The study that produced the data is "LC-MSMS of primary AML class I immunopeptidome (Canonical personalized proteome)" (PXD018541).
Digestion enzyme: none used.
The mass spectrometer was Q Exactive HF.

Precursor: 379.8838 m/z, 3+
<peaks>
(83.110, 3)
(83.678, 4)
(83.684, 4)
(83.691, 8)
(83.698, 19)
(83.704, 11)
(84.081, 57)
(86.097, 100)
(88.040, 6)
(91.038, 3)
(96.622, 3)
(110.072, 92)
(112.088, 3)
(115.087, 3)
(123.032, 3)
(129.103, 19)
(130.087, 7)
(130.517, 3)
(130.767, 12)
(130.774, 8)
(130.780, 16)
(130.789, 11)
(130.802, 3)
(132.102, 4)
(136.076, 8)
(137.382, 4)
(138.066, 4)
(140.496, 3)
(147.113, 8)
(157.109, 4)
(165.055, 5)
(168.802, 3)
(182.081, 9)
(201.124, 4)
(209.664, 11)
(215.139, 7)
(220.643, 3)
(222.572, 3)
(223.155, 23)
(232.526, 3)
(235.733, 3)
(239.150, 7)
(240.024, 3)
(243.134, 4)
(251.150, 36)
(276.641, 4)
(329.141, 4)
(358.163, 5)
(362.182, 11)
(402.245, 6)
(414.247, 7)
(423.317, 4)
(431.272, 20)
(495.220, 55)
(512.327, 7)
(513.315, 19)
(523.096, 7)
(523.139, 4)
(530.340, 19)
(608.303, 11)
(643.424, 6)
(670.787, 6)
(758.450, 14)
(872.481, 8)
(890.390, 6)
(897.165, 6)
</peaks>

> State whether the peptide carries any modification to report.
The answer is no.

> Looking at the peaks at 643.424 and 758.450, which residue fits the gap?
Between the peaks lies a gap of 115.026, matching aspartate (D), for which the residue mass is 115.027.

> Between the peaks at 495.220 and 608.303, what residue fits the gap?
The observed gap, 113.083, agrees with the residue mass of leucine or isoleucine (L/I), 113.084.

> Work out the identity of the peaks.
147.113,y1
431.272,y3
530.340,y4
643.424,y5
758.450,y6
251.150,b2
495.220,b4
608.303,b5
129.103,y1-18
130.087,y1-17
414.247,y3-17
512.327,y4-18
513.315,y4-17
362.182,b3-18
223.155,a2
215.139,LE-28 internal
243.134,LE internal
358.163,LED internal
84.081,imm K-17
86.097,imm L/I
88.040,imm D
110.072,imm H
112.088,imm R-17

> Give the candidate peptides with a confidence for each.
1. HLEDIVRQK [firm, 99%]

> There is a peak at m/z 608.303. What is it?
m/z 608.303 = b5; the first 5 residues (HLEDI), charge 1+.

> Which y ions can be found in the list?
y1, y3, y4, y5 and y6.